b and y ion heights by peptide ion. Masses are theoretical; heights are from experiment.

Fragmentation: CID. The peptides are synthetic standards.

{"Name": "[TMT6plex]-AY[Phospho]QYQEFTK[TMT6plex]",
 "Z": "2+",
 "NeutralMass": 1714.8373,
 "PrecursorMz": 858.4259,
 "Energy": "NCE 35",
 "mz_values": [301.207, 376.276, 377.221, 441.250, 477.323, 544.237, 624.392, 672.296, 708.326, 753.434, 835.359, 881.493, 963.417, 1044.556, 1092.460, 1172.615, 1239.528, 1340.576, 1415.645],
 "intensity_values": [18, 52, 8, 1, 50, 24, 100, 39, 1, 60, 49, 35, 60, 47, 86, 23, 39, 6, 19],
 "ann": ["b1", "y1", "y4^2", "y5^2", "y2", "b2", "y3", "b3", "y8^2", "y4", "b4", "y5", "b5", "y6", "b6", "y7", "b7", "b8", "y8"]}

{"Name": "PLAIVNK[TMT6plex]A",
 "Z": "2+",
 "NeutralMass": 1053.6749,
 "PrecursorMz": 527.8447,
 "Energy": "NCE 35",
 "mz_values": [211.144, 282.181, 330.716, 387.258, 395.265, 422.776, 447.313, 479.318, 483.321, 494.334, 561.356, 608.377, 660.424, 773.508, 844.545],
 "intensity_values": [9, 20, 2, 2, 20, 5, 13, 3, 100, 21, 39, 4, 46, 12, 17],
 "ann": ["b2", "b3", "y4^2", "y5^2", "b4", "y6^2", "y2", "y7^2", "b7^2", "b5", "y3", "b6", "y4", "y5", "y6"]}

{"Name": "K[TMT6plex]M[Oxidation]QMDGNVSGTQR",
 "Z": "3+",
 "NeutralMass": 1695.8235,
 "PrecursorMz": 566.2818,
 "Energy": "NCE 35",
 "mz_values": [175.119, 303.178, 317.183, 324.177, 381.199, 382.703, 404.225, 409.709, 440.217, 461.247, 467.223, 468.728, 505.301, 525.749, 532.743, 548.279, 575.283, 596.772, 618.799, 633.359, 647.347, 670.290, 697.834, 761.390, 764.400, 818.411, 879.427, 933.438, 936.448, 1064.479],
 "intensity_values": [2, 4, 35, 1, 1, 27, 4, 2, 22, 29, 5, 8, 26, 29, 8, 100, 62, 6, 24, 9, 21, 3, 6, 10, 4, 13, 2, 22, 2, 2],
 "ann": ["y1", "y2", "b3^2", "y6^2", "y7^2", "b4^2", "y3", "y8^2", "b5^2", "y4", "y9^2", "b6^2", "b2", "b7^2", "y10^2", "y5", "b8^2", "y11^2", "b9^2", "b3", "y6", "y12^2", "b11^2", "y7", "b4", "y8", "b5", "y9", "b6", "y10"]}

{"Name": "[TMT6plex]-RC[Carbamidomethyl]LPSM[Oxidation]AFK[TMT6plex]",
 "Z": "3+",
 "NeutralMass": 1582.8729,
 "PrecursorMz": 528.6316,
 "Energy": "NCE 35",
 "mz_values": [193.639, 262.176, 273.655, 297.694, 330.197, 371.212, 376.276, 378.723, 386.271, 414.728, 422.239, 463.254, 495.757, 519.796, 531.275, 546.302, 594.381, 599.812, 604.810, 659.386, 741.417, 756.439, 828.449, 843.471, 925.501, 1208.612],
 "intensity_values": [4, 8, 25, 4, 18, 8, 94, 16, 12, 8, 43, 57, 71, 20, 4, 37, 100, 2, 16, 20, 10, 4, 10, 12, 8, 2],
 "ann": ["b1^2", "y2^2", "b2^2", "y3^2", "b3^2", "y4^2", "y1", "b4^2", "b1", "y5^2", "b5^2", "y6^2", "b6^2", "y7^2", "b7^2", "b2", "y3", "y8^2", "b8^2", "b3", "y4", "b4", "y5", "b5", "y6", "b8"]}

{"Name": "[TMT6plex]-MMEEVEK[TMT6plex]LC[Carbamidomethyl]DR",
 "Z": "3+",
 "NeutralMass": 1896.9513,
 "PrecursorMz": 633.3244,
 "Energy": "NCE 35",
 "mz_values": [290.146, 361.211, 450.177, 460.763, 492.251, 525.284, 563.261, 574.818, 621.294, 639.340, 668.356, 703.861, 724.898, 750.336, 769.381, 804.914, 849.405, 862.427, 920.518, 978.447],
 "intensity_values": [1, 5, 2, 12, 4, 2, 2, 15, 8, 6, 15, 4, 16, 17, 14, 4, 4, 100, 1, 8],
 "ann": ["y2", "b1", "y3", "y5^2", "b2", "y6^2", "y4", "y7^2", "b3", "y8^2", "b7^2", "y9^2", "b8^2", "b4", "y10^2", "b9^2", "b5", "b10^2", "y5", "b6"]}

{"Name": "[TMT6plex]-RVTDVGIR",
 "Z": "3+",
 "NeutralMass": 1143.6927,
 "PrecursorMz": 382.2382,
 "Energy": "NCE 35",
 "mz_values": [175.119, 193.639, 222.650, 280.164, 288.203, 293.697, 345.224, 351.211, 400.745, 429.256, 444.293, 485.340, 559.320, 660.367, 759.436, 857.504],
 "intensity_values": [17, 7, 1, 3, 3, 4, 32, 100, 5, 46, 63, 24, 10, 3, 1, 7],
 "ann": ["y1", "b1^2", "y4^2", "y5^2", "y2", "b3^2", "y3", "b4^2", "b5^2", "b6^2", "y4", "b2", "y5", "y6", "y7", "b6"]}

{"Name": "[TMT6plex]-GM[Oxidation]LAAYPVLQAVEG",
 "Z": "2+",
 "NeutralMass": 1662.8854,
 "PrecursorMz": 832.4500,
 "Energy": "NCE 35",
 "mz_values": [375.187, 503.246, 547.311, 616.330, 618.348, 689.385, 715.398, 812.451, 852.449, 975.515, 1046.552, 1048.570, 1117.589, 1161.654, 1289.713, 1360.750],
 "intensity_values": [2, 4, 6, 9, 57, 32, 21, 45, 100, 15, 4, 11, 4, 8, 8, 8],
 "ann": ["y4", "y5", "b3", "y6", "b4", "b5", "y7", "y8", "b6", "y9", "y10", "b8", "y11", "b9", "b10", "b11"]}